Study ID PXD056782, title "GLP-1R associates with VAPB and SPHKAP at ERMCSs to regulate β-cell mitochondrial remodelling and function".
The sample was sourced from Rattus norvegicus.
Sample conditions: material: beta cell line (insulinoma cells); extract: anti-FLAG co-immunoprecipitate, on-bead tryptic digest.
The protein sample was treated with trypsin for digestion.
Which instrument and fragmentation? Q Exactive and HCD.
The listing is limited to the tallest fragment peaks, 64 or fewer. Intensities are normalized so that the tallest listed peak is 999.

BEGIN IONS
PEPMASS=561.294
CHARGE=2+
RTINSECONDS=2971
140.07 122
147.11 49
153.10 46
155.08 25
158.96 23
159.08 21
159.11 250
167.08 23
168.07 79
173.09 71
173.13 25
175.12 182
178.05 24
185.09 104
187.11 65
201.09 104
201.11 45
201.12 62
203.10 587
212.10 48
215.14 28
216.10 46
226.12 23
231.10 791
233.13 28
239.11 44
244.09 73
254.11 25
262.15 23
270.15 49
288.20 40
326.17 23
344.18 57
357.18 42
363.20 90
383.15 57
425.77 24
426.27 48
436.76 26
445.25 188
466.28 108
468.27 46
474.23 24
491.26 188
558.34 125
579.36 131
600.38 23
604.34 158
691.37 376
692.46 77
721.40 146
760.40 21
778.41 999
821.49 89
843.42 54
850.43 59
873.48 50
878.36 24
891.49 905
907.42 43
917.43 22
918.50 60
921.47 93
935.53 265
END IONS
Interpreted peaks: 175.12 (y1 +R), 262.15 (y2 +S), 363.20 (y3 +T), 491.26 (y4 +Q), 604.34 (y5 +L), 691.37 (y6 +S), 778.41 (y7 +S), 891.49 (y8 +L), 231.10 (b2 +TE), 344.18 (b3 +L), 474.23 (y4-NH3), 760.40 (y7-H2O), 873.48 (y8-H2O), 326.17 (b3-H2O), 203.10 (a2), 173.13 (internal LS-CO), 201.12 (internal LS)
Call: TELSSLQTSR
Match probability: 99%
Elemental formula: C45H80N14O19
Theoretical neutral mass: 1120.5724 Da
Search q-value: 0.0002
From protein: Myosin heavy chain 14 (Myh14, A0A8I6A9A3)
Position in protein: 1300-1309
Species: Rattus norvegicus
Residues the ladder does not order: T1-E2